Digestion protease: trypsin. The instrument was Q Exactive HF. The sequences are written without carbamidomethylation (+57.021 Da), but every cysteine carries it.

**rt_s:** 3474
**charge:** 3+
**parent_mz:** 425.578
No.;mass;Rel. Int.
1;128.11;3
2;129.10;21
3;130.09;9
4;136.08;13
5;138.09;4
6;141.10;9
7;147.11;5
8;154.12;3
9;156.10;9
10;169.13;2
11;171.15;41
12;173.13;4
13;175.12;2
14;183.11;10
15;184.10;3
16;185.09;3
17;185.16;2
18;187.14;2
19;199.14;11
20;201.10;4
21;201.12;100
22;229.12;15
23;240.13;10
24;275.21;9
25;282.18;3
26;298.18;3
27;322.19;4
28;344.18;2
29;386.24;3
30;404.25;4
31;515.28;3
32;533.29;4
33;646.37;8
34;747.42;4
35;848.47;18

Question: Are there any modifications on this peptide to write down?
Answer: No, nothing to report.

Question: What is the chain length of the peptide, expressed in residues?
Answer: A total of 11 residues.

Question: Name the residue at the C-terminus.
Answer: Residue: lysine (K).

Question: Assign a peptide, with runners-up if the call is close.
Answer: DLVVTTLEEKK (secure, 99%)

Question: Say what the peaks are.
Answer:
* 201.12 = a2
* 171.15 = internal VV-CO
* 129.10 = y1-H2O
* 848.47 = y7
* 229.12 = b2
* 199.14 = internal VV
* 275.21 = y2
* 130.09 = y1-NH3
* 646.37 = y5
* 147.11 = y1
* 533.29 = y4
* 747.42 = y6
* 404.25 = y3
* 386.24 = y3-H2O
* 515.28 = y4-H2O
* 344.18 = internal TLE

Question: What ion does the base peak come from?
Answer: m/z 201.12: a2, the first 2 residues (DL), charge 1+, minus CO.

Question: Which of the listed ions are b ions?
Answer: b2.

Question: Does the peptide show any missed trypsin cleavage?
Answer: Total missed: 1 (after K10).